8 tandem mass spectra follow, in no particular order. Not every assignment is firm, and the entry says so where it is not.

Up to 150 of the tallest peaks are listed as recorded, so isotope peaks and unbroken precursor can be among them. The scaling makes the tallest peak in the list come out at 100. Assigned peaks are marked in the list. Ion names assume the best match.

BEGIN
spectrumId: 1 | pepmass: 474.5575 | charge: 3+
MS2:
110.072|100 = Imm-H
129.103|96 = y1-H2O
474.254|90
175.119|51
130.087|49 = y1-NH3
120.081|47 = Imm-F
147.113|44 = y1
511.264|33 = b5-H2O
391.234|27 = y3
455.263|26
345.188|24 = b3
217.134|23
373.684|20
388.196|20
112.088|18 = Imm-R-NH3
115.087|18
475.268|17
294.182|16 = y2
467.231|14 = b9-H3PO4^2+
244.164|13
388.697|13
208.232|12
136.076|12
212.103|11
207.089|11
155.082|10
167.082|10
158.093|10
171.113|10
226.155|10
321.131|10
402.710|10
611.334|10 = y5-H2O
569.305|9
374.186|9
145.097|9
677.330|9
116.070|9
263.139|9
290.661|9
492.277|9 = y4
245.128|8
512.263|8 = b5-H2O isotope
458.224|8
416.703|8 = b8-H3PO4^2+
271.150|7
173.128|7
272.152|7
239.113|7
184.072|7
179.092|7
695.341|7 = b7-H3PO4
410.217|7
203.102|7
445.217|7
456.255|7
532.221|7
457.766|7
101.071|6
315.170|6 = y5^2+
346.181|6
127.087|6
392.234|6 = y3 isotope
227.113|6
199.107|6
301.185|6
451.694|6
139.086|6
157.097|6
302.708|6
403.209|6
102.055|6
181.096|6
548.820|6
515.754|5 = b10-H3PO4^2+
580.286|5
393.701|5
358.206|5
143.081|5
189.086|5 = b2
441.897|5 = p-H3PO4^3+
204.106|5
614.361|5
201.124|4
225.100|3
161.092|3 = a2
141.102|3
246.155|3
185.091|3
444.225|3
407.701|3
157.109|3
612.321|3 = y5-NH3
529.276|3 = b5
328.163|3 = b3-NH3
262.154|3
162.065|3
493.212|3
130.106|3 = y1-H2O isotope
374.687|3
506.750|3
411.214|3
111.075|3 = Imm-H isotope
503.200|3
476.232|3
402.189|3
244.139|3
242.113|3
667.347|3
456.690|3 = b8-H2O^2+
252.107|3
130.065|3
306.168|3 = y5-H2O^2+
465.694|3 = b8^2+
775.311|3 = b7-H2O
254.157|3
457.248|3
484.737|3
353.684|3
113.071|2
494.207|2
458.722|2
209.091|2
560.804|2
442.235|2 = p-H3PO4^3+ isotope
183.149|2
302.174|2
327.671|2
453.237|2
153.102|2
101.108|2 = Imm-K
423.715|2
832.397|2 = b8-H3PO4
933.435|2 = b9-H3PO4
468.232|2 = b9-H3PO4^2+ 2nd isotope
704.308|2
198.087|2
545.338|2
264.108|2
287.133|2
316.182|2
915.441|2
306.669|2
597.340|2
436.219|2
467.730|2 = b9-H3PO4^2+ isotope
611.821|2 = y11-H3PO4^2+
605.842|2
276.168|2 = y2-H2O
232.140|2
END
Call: TSRPSPS[+79.9663]HTPFK
Conf.: 0.60
Alternative assignments: TSRPS[+79.9663]PSHTPFK 0.35

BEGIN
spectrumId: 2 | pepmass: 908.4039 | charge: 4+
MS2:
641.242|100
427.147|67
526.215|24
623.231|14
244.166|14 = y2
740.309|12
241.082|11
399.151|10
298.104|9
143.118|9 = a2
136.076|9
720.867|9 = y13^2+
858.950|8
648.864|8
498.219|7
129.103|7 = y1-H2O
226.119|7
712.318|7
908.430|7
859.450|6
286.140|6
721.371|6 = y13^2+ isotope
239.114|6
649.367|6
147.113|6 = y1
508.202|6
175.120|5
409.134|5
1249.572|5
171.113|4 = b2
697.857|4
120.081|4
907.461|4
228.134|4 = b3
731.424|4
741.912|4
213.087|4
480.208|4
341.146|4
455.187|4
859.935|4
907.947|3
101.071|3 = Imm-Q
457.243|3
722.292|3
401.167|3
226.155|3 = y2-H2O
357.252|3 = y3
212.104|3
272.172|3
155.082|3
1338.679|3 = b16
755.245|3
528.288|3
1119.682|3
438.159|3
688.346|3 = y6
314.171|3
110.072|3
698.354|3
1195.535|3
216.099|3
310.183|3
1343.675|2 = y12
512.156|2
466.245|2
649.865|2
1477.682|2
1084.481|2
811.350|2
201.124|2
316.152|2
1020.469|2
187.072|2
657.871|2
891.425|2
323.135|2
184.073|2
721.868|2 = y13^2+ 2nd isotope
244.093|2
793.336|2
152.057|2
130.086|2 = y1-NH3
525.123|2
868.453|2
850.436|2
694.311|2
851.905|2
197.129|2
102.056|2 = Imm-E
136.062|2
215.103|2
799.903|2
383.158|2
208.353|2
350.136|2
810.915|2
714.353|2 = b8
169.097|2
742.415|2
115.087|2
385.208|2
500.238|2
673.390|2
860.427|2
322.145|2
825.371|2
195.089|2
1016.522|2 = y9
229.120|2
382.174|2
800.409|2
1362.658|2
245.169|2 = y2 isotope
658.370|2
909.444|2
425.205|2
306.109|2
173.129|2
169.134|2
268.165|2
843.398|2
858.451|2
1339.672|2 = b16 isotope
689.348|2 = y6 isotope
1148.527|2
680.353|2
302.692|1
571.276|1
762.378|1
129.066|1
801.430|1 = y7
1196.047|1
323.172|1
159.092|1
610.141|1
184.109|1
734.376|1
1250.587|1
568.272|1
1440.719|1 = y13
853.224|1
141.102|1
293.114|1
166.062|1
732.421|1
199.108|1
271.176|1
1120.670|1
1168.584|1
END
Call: GIGAGDSRPGASLGAAPDS[+79.9663]DDENPPTESQLSEDLPK
Conf.: 0.80

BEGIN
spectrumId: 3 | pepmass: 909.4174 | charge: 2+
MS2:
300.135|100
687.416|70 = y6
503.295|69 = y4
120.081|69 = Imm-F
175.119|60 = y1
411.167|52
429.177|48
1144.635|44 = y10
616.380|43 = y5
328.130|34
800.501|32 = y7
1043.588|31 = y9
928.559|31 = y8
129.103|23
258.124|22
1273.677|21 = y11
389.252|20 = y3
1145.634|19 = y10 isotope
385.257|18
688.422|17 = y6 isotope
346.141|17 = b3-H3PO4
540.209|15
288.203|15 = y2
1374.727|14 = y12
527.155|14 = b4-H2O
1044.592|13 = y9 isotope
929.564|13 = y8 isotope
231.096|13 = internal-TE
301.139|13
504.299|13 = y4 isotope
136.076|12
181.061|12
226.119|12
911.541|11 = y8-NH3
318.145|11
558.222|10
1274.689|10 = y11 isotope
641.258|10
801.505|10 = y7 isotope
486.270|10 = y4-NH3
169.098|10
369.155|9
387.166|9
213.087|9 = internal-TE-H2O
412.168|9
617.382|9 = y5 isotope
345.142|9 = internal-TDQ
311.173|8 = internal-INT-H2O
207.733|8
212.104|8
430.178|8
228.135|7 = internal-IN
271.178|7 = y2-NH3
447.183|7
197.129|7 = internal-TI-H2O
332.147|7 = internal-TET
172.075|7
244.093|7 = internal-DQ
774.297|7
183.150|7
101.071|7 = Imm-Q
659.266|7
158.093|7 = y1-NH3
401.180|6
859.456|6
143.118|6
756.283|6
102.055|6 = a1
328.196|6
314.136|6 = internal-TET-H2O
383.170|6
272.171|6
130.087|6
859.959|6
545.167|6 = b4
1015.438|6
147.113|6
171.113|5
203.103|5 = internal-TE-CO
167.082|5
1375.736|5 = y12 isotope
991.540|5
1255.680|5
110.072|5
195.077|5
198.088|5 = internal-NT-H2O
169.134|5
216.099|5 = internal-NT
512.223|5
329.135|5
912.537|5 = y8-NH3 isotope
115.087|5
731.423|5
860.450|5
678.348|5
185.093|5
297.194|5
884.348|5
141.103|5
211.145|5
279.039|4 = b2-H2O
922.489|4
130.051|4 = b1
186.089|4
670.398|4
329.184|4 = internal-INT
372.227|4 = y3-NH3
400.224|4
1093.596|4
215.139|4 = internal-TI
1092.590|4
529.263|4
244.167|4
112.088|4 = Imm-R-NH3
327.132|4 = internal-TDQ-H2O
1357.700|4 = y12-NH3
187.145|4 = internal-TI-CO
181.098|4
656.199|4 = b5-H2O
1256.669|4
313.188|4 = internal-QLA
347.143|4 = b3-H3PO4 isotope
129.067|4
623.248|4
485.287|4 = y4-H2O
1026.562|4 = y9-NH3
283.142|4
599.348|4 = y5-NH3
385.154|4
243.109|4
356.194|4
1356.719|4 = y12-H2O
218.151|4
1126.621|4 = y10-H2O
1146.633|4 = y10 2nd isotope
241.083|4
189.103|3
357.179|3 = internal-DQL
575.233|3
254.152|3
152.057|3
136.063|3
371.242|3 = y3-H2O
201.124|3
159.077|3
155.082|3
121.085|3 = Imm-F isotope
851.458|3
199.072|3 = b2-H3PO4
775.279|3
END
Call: [+42.0106]-SS[+79.9663]FTETDQLAINTIR
Conf.: 0.90
Alternative assignments: [+42.0106]-S[+79.9663]SFTETDQLAINTIR 0.10

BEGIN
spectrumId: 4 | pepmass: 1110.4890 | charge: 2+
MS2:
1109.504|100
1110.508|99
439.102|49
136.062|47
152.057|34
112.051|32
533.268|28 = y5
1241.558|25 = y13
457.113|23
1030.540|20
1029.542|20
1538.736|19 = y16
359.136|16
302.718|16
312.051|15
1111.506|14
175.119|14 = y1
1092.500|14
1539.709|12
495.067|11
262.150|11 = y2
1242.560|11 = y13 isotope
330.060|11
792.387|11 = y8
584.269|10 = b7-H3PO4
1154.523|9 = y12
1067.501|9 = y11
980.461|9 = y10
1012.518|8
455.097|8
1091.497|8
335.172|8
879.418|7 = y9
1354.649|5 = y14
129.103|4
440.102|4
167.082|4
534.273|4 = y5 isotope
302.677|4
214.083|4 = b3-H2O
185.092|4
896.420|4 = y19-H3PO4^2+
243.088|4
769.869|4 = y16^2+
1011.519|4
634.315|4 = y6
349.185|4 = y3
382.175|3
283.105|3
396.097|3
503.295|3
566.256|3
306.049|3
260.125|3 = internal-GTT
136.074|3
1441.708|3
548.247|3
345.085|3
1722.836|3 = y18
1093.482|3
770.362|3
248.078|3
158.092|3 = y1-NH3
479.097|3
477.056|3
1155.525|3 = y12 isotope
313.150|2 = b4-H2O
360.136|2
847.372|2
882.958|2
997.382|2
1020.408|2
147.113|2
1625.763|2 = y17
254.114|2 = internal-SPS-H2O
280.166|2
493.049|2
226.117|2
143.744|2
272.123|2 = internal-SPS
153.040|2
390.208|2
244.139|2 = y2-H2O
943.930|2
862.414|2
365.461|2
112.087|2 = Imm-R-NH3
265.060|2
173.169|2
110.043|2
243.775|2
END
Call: GSSVS[+79.9663]PSPSISSSTSGTTPSSSR
Conf.: 0.90

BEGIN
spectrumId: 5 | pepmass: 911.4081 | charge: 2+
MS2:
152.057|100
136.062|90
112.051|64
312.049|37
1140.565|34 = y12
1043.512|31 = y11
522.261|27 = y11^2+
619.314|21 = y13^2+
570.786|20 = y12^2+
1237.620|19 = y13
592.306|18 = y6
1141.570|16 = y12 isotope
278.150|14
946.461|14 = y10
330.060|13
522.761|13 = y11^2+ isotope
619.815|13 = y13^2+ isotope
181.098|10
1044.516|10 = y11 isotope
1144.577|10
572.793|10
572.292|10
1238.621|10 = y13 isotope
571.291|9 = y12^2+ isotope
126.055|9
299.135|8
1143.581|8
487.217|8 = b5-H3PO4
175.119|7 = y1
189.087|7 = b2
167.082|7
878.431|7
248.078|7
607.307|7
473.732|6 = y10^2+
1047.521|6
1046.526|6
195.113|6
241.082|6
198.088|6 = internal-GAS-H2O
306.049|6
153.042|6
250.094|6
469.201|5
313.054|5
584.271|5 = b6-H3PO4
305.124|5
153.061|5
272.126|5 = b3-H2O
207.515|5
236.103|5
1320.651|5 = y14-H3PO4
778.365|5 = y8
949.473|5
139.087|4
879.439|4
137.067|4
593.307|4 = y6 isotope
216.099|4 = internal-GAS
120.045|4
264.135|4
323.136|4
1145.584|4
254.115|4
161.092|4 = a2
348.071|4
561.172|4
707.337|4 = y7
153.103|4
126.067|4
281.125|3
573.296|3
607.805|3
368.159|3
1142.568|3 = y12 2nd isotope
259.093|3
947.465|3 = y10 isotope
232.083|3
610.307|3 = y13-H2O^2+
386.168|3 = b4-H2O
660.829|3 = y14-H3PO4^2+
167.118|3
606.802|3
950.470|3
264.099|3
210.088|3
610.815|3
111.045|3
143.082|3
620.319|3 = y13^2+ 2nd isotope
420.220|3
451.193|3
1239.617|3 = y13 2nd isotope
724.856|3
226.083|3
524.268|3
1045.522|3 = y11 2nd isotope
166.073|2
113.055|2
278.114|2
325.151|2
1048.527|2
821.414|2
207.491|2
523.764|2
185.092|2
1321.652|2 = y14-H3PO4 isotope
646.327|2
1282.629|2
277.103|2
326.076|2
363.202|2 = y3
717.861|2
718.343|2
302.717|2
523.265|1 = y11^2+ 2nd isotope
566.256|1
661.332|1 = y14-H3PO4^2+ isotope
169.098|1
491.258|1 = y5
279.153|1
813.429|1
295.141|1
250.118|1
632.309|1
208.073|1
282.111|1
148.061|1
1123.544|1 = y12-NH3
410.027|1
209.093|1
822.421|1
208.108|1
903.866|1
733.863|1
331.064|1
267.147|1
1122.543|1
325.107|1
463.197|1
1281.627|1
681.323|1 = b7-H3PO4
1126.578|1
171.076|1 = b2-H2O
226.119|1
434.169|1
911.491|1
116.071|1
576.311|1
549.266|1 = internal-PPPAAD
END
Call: TSTNT[+79.9663]PPPPAADTGASTR
Conf.: 0.99

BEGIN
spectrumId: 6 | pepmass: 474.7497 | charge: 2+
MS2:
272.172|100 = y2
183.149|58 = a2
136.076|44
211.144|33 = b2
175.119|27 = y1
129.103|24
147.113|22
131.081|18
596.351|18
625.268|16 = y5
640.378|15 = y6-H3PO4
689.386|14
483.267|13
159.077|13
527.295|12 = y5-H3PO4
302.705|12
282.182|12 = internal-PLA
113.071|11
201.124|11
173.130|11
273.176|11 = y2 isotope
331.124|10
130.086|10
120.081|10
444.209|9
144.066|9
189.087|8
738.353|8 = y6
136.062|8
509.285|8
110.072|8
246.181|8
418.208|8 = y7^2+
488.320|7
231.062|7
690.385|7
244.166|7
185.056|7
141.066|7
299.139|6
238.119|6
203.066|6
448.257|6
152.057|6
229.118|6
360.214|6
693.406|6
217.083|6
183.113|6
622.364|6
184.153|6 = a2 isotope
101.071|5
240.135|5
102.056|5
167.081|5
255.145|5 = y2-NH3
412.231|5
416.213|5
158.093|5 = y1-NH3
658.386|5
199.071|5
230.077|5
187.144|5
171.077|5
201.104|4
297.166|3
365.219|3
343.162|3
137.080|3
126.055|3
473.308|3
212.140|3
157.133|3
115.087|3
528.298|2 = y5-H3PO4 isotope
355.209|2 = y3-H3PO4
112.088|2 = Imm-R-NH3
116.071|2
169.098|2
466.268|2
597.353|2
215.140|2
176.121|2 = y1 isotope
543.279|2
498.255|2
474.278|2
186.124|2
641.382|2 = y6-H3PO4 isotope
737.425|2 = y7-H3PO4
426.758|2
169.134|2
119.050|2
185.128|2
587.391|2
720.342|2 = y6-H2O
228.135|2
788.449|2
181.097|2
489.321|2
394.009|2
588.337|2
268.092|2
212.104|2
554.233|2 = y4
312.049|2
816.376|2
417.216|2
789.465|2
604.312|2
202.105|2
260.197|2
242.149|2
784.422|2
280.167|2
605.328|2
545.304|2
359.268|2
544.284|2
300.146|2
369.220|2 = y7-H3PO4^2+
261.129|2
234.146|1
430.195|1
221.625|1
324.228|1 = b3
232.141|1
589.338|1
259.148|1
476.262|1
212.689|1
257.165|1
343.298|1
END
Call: LPLATT[+79.9663]PR
Conf.: 0.95

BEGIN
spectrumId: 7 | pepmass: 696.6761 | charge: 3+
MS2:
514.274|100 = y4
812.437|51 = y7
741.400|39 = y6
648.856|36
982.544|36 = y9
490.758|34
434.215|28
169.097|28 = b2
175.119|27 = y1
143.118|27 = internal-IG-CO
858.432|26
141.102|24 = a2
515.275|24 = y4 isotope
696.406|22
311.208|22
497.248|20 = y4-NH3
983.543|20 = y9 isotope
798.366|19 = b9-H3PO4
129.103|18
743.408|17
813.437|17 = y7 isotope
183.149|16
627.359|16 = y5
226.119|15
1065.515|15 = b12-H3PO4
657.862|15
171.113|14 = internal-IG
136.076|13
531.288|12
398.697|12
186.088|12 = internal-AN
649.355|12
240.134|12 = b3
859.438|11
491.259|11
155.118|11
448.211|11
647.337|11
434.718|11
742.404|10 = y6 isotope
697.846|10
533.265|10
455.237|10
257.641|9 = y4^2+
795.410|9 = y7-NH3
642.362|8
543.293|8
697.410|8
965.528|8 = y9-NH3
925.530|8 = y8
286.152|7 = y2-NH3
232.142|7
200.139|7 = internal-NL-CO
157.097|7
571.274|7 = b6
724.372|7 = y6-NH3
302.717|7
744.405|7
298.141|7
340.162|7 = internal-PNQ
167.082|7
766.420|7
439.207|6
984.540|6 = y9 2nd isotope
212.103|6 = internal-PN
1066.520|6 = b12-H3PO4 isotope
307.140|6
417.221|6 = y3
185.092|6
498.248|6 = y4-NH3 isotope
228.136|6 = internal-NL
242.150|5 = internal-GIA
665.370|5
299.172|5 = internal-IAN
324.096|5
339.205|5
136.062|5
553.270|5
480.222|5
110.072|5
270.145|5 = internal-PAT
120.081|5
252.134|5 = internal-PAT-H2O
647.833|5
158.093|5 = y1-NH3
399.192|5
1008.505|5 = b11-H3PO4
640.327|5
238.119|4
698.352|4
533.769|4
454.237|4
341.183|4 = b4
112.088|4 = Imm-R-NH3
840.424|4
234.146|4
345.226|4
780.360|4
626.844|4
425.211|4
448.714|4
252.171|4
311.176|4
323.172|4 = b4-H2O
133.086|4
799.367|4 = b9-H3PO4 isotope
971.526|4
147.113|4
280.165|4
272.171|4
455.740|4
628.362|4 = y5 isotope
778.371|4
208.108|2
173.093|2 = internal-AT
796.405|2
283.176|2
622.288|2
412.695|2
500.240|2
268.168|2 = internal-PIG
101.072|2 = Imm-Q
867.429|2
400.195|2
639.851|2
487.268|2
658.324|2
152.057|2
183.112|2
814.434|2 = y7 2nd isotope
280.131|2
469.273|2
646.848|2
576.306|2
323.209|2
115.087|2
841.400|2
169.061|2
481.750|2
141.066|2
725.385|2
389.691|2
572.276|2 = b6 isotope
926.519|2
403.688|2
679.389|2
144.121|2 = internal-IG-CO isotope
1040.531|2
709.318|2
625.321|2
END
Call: APATTESAS[+79.9663]PIGIANLPNQR
Conf.: 0.90
Alternative assignments: APATTES[+79.9663]ASPIGIANLPNQR 0.10

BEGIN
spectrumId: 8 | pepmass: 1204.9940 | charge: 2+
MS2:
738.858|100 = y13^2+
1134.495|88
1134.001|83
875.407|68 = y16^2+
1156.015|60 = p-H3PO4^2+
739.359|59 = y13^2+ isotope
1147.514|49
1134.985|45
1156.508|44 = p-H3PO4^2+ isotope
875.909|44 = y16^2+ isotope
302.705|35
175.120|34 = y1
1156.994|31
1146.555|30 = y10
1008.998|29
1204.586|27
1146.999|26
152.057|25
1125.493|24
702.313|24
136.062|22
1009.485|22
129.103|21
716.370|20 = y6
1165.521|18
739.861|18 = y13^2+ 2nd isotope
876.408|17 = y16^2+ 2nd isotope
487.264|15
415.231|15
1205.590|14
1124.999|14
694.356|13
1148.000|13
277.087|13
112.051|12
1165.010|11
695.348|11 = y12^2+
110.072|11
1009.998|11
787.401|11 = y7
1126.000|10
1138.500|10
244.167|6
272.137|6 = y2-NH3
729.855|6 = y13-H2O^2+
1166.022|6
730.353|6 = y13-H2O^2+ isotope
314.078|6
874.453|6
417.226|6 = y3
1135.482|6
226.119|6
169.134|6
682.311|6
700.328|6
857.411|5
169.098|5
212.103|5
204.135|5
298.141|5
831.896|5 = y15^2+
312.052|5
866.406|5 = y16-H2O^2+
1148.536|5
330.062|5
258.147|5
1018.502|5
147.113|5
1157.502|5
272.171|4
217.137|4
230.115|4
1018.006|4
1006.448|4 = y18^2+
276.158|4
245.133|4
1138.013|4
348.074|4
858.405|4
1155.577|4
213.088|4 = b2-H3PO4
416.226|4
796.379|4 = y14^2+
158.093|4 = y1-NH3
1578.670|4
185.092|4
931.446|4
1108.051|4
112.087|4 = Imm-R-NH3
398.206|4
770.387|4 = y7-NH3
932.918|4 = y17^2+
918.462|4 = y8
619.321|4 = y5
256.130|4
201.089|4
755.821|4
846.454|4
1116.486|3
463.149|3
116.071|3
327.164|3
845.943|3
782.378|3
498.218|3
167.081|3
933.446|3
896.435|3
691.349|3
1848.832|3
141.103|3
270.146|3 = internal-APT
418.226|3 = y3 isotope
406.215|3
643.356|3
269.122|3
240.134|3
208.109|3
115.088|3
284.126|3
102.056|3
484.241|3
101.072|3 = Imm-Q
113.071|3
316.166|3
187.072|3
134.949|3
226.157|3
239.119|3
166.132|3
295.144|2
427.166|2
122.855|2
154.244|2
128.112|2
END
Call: [+42.0106]-S[+79.9663]TSFDSADSSRPMMAPTTQNR
Conf.: 0.80
Alternative assignments: [+42.0106]-ST[+79.9663]SFDSADSSRPMMAPTTQNR 0.10; [+42.0106]-STS[+79.9663]FDSADSSRPMMAPTTQNR 0.10

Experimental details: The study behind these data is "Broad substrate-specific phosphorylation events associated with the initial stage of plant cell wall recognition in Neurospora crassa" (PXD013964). Sample from Neurospora crassa. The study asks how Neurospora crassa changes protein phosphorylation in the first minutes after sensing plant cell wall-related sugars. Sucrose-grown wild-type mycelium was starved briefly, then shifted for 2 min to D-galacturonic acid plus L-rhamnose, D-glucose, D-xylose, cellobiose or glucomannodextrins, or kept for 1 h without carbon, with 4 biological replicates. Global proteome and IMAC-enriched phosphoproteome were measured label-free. Digest: trypsin. For these measurements the instrument was Q Exactive.